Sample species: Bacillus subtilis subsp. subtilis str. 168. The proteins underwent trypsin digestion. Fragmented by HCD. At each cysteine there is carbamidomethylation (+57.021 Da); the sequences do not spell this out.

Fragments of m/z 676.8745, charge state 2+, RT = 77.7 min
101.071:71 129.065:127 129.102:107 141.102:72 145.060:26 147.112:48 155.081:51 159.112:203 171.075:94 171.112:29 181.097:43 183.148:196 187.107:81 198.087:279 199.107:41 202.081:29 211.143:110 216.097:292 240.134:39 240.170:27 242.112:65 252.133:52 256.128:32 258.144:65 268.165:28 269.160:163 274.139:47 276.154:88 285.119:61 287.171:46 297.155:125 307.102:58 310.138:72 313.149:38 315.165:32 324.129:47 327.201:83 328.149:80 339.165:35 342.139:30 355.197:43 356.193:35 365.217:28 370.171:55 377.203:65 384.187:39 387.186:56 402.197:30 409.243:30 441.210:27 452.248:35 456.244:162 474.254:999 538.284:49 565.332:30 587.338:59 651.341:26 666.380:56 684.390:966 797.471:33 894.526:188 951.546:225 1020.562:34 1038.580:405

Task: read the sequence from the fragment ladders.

The precursor has m/z 676.8745 and charge 2+, which gives a neutral mass of 1351.734 Da.

With water plus a proton (19.018) as the starting point, the y ladder from the C-terminus reads:
y1 147.112: +128.094 = K
y2 276.154: +129.042 = E
y3 377.203: +101.049 = T
y4 474.254: +97.051 = P
y5 587.338: +113.084 = L/I
y6 684.390: +97.052 = P
y7 797.471: +113.081 = L/I
y8 894.526: +97.055 = P
y9 951.546: +57.020 = G
y10 1038.580: +87.034 = S
The last y ion falls 314.16 short of MH+, which corresponds to a gap, perhaps K + W

In the b series, reading runs from the N-terminus and begins at a proton (1.007):
b? 129.065: +128.058 = a gap, perhaps Q, or A + G
b? 216.097: +87.032 = S
b? 315.165: +99.068 = V
b? 402.197: +87.032 = S

What the steps support is {128.058}SVSGPLPLPTEK; they leave the rest open. L is written for L/I.

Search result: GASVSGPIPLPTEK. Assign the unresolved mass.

- GA: calculated 128.059, observed 128.058
Calculated mass 1351.735 Da; observed 1351.734 Da.

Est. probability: 0.99
Ion assignments: {"101.071": "a2", "129.065": "b2", "129.102": "y1-H2O", "145.060": "SG internal", "147.112": "y1", "155.081": "GP internal", "159.112": "SV-CO internal", "171.112": "PT-CO internal", "181.097": "PT-H2O internal", "183.148": "PI-CO internal", "187.107": "SV internal", "198.087": "b3-H2O", "199.107": "PT internal", "211.143": "PI internal", "216.097": "b3", "242.112": "SGP internal", "256.128": "SVS-H2O internal", "258.144": "y2-H2O", "268.165": "GPI internal", "274.139": "SVS internal", "276.154": "y2", "287.171": "a4", "297.155": "b4-H2O", "310.138": "PTE-H2O internal", "315.165": "b4", "328.149": "PTE internal", "355.197": "SGPI internal", "365.217": "GPIP internal", "377.203": "y3", "384.187": "b5-H2O", "402.197": "b5", "409.243": "PLPT internal", "441.210": "b6-H2O", "456.244": "y4-H2O", "474.254": "y4", "538.284": "PLPTE internal", "587.338": "y5", "651.341": "b8-H2O", "666.380": "y6-H2O", "684.390": "y6", "797.471": "y7", "894.526": "y8", "951.546": "y9", "1020.562": "y10-H2O", "1038.580": "y10"}